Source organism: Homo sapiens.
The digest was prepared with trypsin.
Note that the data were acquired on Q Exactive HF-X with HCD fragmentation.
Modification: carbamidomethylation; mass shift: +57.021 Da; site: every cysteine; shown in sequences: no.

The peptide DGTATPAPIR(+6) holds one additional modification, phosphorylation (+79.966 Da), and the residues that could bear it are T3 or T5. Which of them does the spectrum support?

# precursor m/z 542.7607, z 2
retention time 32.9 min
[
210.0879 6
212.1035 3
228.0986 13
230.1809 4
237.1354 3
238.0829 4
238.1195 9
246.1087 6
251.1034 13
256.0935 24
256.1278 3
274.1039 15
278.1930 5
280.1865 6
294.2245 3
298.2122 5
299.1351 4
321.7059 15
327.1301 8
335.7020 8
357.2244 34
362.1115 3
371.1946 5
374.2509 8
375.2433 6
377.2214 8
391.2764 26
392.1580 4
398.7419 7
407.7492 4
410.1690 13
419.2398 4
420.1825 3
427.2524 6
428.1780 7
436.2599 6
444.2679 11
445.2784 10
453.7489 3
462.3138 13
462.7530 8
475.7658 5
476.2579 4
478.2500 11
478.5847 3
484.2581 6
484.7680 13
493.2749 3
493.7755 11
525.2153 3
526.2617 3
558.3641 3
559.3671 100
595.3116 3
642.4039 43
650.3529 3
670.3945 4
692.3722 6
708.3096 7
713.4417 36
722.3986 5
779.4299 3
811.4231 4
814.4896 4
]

The location is T5: DGTAT(ph)PAPIR(+6). The observation of b3 at 274.1039 and y7 at 811.4231 is consistent with T5 and inconsistent with T3.

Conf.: 99%
Annotated peaks: 559.3671: y5 | 642.4039: y6-H3PO4 | 713.4417: y7-H3PO4 | 357.2244: y7-H3PO4(2+) | 391.2764: y3 | 256.0935: b3-H2O | 321.7059: y6-H3PO4(2+) | 274.1039: b3 | 462.3138: y4 | 493.7755: precursor-H3PO4(2+) | 327.1301: b4-H2O | 374.2509: y3-NH3 | 428.1780: b5-H3PO4 | 280.1865: y5(2+) | 436.2599: y9-H3PO4(2+) | 246.1087: a3 | 407.7492: y8-H3PO4(2+) | 814.4896: y8-H3PO4 | 811.4231: y7 | 294.2245: y2